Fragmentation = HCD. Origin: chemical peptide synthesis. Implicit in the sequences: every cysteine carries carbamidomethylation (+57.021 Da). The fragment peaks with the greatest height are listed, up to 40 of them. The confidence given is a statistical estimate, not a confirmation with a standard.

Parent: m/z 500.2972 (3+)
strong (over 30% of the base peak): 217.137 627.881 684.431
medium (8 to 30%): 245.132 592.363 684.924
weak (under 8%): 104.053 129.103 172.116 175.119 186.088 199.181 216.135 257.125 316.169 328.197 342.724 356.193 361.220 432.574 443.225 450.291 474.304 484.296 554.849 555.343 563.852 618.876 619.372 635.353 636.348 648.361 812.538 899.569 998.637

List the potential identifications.
MIAGQVSKPLLSVR [high]

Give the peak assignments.
* 627.88 = y12++
* 217.14 = a2
* 592.36 = y11++
* 245.13 = b2
* 899.57 = y8
* 257.13 = int(AGQ)
* 619.37 = y12-NH3++
* 356.19 = int(AGQV)
* 342.72 = y6++
* 812.54 = y7
* 998.64 = y9
* 216.14 = int(SK)
* 474.30 = y4
* 563.85 = y10++
* 555.34 = y10-NH3++
* 618.88 = y12-H2O++
* 361.22 = y3
* 175.12 = y1
* 316.17 = b3
* 104.05 = imm. M
* 186.09 = int(GQ)
* 554.85 = y10-H2O++
* 450.29 = y8++

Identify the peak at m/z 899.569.
You are looking at y8 at m/z 899.569, which corresponds to the last 8 residues (SKPLLSVR), charge 1+.

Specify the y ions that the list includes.
y1, y3, y4, y6, y7, y8, y9, y10, y11 and y12.

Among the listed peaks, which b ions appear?
b2 and b3.